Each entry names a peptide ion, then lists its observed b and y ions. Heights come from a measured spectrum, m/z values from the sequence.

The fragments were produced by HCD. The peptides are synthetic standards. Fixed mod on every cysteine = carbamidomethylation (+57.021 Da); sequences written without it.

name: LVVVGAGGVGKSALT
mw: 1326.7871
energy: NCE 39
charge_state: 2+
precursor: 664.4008
mass_to_charge: [120.066,213.160,233.150,312.228,519.314,558.325,576.335,789.446,917.505,1016.573]
RelativeIntensity: [4,100,4,25,3,1,5,2,3,1]
assignment: ["y1","b2","y2","b3","y5","y13²⁺","y6","y9","y11","y12"]

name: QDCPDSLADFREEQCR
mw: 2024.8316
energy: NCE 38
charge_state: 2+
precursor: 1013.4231
mass_to_charge: [175.119,244.093,335.150,404.123,463.208,592.251,605.767,662.309,705.825,721.293,763.339,811.865,891.880,1002.383,1024.463]
RelativeIntensity: [21,13,7,13,19,12,2,5,100,14,6,12,60,1,20]
assignment: ["y1","b2","y2","b3","y3","y4","y9²⁺","y10²⁺","y11²⁺","y5","y12²⁺","y13²⁺","y14²⁺","b9","y7"]

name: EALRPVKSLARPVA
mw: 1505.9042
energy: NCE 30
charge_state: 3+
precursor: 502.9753
mass_to_charge: [201.087,286.176,421.266,441.264,442.277,470.272,497.806,513.314,519.327,597.378,626.398,653.919,666.393,689.438,713.430,794.488,841.525]
RelativeIntensity: [8,5,12,14,11,6,6,74,7,7,39,30,21,22,100,23,9]
assignment: ["b2","y3","y8²⁺","b8²⁺","y4","b4","b9²⁺","y5","y10²⁺","y11²⁺","y6","y12²⁺","b6","y13²⁺","y7","b7","y8"]

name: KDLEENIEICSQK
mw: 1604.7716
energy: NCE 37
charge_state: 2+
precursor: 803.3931
mass_to_charge: [147.113,244.129,275.171,357.213,362.203,522.234,615.298,635.318,729.341,730.340,764.361,842.425,877.445,971.468,991.488,1084.552,1120.530,1249.573,1362.657,1477.684]
RelativeIntensity: [33,43,14,18,55,100,24,51,27,9,52,31,26,37,24,14,23,14,13,12]
assignment: ["y1","b2","y2","b3","y3","y4","b5","y5","b6","b12²⁺","y6","b7","y7","b8","y8","b9","y9","y10","y11","y12"]

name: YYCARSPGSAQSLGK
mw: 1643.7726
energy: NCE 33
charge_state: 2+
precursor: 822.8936
mass_to_charge: [147.113,204.134,317.218,327.134,404.250,487.165,521.724,532.309,557.243,603.346,621.272,659.830,664.788,690.378,714.303,741.362,801.335,844.452,931.484,955.409,1042.441,1113.478,1158.623,1241.537,1318.653,1328.569,1441.653,1498.674]
RelativeIntensity: [23,100,33,18,45,12,5,7,9,8,14,12,23,4,19,13,24,17,12,10,18,35,6,36,17,35,32,19]
assignment: ["y1","y2","y3","b2","y4","b3","b9²⁺","y5","b10²⁺","y6","b11²⁺","y13²⁺","b12²⁺","y7","b5","y14²⁺","b6","y9","y10","b8","b9","b10","y12","b11","y13","b12","b13","b14"]

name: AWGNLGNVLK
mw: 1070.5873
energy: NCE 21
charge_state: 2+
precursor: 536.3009
mass_to_charge: [147.113,258.124,260.197,315.145,359.265,429.188,473.308,500.782,530.330,542.272,643.414,757.457,812.405,814.478,925.489]
RelativeIntensity: [8,59,6,4,1,3,1,19,22,7,7,7,2,100,3]
assignment: ["y1","b2","y2","b3","y3","b4","y4","y9²⁺","y5","b5","y6","y7","b8","y8","b9"]

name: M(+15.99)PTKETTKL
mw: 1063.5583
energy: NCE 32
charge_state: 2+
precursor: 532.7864
mass_to_charge: [132.102,245.095,260.197,346.143,361.245,459.269,462.292,467.239,591.335,719.430,805.376,820.477,917.530]
RelativeIntensity: [19,62,84,22,28,76,22,100,34,36,50,67,72]
assignment: ["y1","b2","y2","b3","y3","y8²⁺","y4","b8²⁺","y5","y6","b7","y7","y8"]

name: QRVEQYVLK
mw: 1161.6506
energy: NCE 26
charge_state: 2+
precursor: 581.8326
mass_to_charge: [147.113,260.197,285.167,321.172,359.265,402.704,452.238,508.780,513.278,522.329,641.337,650.387,779.430,804.400,878.498,903.468,1016.552]
RelativeIntensity: [53,72,3,3,9,32,20,4,10,5,21,7,1,48,7,100,66]
assignment: ["y1","y2","b2","b5²⁺","y3","b6²⁺","b7²⁺","b8²⁺","b4","y4","b5","y5","y6","b6","y7","b7","b8"]

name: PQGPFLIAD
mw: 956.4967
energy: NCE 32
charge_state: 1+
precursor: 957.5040
mass_to_charge: [226.119,283.140,380.193,527.261,640.345,675.371,732.393,753.429,824.466]
RelativeIntensity: [35,38,6,32,100,12,11,45,14]
assignment: ["b2","b3","b4","b5","b6","y6","y7","b7","b8"]

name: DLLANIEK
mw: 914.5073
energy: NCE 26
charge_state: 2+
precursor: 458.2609
mass_to_charge: [147.113,229.118,276.155,342.202,344.205,389.239,503.282,574.320,687.404]
RelativeIntensity: [3,39,6,5,6,4,11,60,100]
assignment: ["y1","b2","y2","b3","y6²⁺","y3","y4","y5","y6"]

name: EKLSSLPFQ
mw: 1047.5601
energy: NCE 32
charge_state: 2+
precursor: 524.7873
mass_to_charge: [147.076,258.145,294.145,371.229,378.219,391.198,458.261,504.282,545.293,658.377,755.430,902.498]
RelativeIntensity: [100,8,37,12,2,78,5,10,5,26,4,10]
assignment: ["y1","b2","y2","b3","b7²⁺","y3","b4","y4","b5","b6","b7","b8"]

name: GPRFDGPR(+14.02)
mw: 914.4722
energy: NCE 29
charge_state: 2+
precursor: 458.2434
mass_to_charge: [189.135,311.183,343.209,458.236,573.278,605.304,630.299]
RelativeIntensity: [2,1,16,100,14,3,2]
assignment: ["y1","b3","y3","y4","b5","y5","b6"]

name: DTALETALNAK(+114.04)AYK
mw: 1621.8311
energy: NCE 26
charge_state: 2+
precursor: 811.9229
mass_to_charge: [147.113,217.082,288.119,310.176,381.213,401.203,530.246,547.304,611.825,623.351,631.293,668.367,694.388,702.330,703.886,754.409,808.431,815.415,921.515,929.457,992.552,1000.495,1093.600,1222.643,1242.632,1313.670,1335.727,1406.764,1476.733]
RelativeIntensity: [9,7,53,13,20,35,26,4,6,14,14,21,18,16,15,3,52,11,66,2,58,7,100,81,5,3,15,3,2]
assignment: ["y1","b2","b3","y2","y3","b4","b5","y9²⁺","y10²⁺","y4","b6","y11²⁺","y5","b7","y12²⁺","y13²⁺","y6","b8","y7","b9","y8","b10","y9","y10","b11","b12","y11","y12","b13"]

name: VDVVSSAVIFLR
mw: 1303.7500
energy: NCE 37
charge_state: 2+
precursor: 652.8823
mass_to_charge: [175.119,215.103,288.203,314.171,435.271,548.355,647.424,718.461,805.493,892.525,991.594,1090.662,1205.689]
RelativeIntensity: [21,45,6,34,10,9,15,13,29,100,46,10,6]
assignment: ["y1","b2","y2","b3","y3","y4","y5","y6","y7","y8","y9","y10","y11"]